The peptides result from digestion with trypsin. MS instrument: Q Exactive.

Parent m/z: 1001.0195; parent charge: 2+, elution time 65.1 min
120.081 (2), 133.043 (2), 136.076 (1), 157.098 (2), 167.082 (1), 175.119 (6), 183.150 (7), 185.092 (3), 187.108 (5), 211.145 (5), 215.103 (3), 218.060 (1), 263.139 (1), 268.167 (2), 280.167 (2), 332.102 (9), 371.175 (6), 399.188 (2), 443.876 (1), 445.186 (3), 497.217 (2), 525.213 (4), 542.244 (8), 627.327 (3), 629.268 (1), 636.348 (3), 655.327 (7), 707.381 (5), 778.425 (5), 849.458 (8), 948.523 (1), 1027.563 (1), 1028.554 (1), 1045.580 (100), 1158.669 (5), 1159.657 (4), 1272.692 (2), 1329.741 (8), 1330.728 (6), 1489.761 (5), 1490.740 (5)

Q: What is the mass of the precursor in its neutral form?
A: That works out to 2000.024 Da: (m/z − 1.00728) × 2.

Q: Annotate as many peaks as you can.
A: y11 1045.580 | int(C[Carbamidomethyl]GN) 332.102 | y14 1329.741 | y9 849.458 | int(PLC[Carbamidomethyl]GN) 542.244 | int(PLC[Carbamidomethyl]GNI) 655.327 | int(PL-CO) 183.150 | y1 175.119 | int(PLC[Carbamidomethyl]) 371.175 | y15 1489.761 | int(PL) 211.145 | y12 1158.669 | a2 187.108 | y7 707.381 | y8 778.425 | int(LC[Carbamidomethyl]GN) 445.186 | b2 215.103 | int(SP) 185.092 | y6 636.348 | imm. F 120.081 | b4 399.188 | int(SP-CO) 157.098 | imm. C(cam) 133.043 | int(PVA) 268.167 | y11-NH3 1028.554 | int(C[Carbamidomethyl]G) 218.060 | y11-H2O 1027.563 | y10 948.523 | int(SP-H2O) 167.082

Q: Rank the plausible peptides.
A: DVSPLC[Carbamidomethyl]GNIPVAAASGAFVR
Confidence in the match: very high, 99%
Other contenders: none

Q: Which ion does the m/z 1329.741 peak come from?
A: The ion y14 accounts for m/z 1329.741: the last 14 residues (GNIPVAAASGAFVR), charge 1+.

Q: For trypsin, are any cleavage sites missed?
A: No missed sites.

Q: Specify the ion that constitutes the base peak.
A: m/z 1045.580 is identified as y11, representing the last 11 residues (PVAAASGAFVR), charge 1+.